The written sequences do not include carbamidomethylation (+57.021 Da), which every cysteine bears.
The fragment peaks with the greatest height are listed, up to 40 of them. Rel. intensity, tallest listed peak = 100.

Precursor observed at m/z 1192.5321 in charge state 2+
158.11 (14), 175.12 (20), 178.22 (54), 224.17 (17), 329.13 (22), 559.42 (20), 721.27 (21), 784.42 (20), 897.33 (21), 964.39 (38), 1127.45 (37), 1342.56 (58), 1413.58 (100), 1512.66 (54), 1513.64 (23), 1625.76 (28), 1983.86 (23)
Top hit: LTESPCALVASQYGWS(fo)GNMER
Reliability: 35%
Also possible: none found
Measured neutral mass: 2383.050 Da
Ion assignments: y1 175.12; y8 964.39; y9 1127.45; y11 1342.56; y12 1413.58; y13 1512.66; y14 1625.76; int(PCA) 329.13

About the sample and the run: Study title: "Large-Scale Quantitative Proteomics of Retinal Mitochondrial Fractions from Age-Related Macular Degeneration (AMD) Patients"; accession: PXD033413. Source organism: Homo sapiens. Digestion: trypsin. Instrument: Orbitrap Fusion Lumos.